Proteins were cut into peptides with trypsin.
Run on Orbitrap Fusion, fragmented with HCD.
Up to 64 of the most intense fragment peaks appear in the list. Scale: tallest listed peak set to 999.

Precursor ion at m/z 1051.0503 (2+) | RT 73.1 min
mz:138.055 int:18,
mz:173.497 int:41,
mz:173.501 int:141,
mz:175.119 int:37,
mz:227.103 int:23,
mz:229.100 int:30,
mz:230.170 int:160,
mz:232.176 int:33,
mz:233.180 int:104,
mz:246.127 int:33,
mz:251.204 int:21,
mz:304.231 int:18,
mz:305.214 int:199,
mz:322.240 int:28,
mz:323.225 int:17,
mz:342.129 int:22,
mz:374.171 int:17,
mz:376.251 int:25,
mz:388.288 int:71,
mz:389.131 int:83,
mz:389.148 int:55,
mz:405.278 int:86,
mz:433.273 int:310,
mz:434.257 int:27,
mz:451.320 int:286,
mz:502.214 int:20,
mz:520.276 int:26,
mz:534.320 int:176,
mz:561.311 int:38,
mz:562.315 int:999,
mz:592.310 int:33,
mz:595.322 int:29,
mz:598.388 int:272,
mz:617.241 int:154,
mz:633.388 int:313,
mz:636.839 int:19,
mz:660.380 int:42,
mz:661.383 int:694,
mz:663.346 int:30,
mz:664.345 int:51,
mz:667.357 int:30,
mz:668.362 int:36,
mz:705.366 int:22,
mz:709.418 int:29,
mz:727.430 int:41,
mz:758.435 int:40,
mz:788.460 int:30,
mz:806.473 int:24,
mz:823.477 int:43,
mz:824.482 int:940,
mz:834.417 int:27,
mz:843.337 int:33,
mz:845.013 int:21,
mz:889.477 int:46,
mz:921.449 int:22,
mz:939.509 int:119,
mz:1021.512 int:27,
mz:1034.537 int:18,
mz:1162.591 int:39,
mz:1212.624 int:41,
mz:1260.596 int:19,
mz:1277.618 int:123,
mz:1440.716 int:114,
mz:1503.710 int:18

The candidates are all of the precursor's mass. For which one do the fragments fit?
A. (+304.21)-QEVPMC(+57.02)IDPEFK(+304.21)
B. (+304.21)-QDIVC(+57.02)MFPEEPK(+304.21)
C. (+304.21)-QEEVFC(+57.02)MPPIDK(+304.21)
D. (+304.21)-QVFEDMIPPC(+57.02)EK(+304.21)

The answer is (+304.21)-QEVPMC(+57.02)IDPEFK(+304.21), option A. The counts of b and y ions that match are 15 for A, 5 for B, 3 for C and 2 for D.

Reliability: very high, 99%
What each peak is: 227.103 is internal PE, 229.100 is internal PM, 305.214 is cleaved tag, 342.129 is internal DPE, 374.171 is internal PEF, 389.131 is internal PMC(+57.02), 389.148 is internal C(+57.02)ID, 405.278 is a1+, 433.273 is b1+, 451.320 is y1+, 502.214 is internal PMC(+57.02)I, 534.320 is a2+, 562.315 is b2+, 598.388 is y2+, 617.241 is internal PMC(+57.02)ID, 633.388 is a3+, 661.383 is b3+, 709.418 is y3-H2O+, 727.430 is y3+, 758.435 is b4+, 806.473 is y4-H2O+, 824.482 is y4+, 889.477 is b5+, 939.509 is y5+, 1162.591 is b7+, 1212.624 is y7+, 1260.596 is b8-NH3+, 1277.618 is b8+, 1440.716 is y9+, 1503.710 is b10+